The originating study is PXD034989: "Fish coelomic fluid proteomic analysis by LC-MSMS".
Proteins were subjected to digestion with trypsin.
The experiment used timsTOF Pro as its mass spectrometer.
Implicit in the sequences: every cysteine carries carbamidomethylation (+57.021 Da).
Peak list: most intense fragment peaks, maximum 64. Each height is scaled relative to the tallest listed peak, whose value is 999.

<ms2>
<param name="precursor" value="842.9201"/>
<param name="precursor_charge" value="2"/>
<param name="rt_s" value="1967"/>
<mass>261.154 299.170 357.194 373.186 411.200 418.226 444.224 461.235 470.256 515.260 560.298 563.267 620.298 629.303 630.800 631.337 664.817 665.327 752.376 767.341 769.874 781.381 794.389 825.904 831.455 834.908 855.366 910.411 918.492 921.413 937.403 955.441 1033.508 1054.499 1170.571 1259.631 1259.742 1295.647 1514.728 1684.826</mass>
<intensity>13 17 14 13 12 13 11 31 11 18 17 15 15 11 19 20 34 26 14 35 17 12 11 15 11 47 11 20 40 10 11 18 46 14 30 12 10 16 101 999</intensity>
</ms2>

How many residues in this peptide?
17 residues long.

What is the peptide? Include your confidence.
VAWASHDSTVAVAEGGK [very strong, 99%]

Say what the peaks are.
261.154 → y3
357.194 → b3
461.235 → y5
515.260 → b5
560.298 → y6
563.267 → b11^2
620.298 → y13-H2O^2
629.303 → y13^2
631.337 → y7
664.817 → y14^2
767.341 → b7
769.874 → b16^2
831.455 → y9
918.492 → y10
937.403 → b9-H2O
955.441 → b9
1033.508 → y11
1054.499 → b10
1170.571 → y12
1295.647 → b13
1514.728 → y15
1684.826 → parent

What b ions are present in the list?
b3, b5, b7, b9, b10, b11, b13 and b16.

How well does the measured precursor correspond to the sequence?
Compared with the calculated m/z (842.9181), the error amounts to +2.4 ppm.

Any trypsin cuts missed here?
Zero.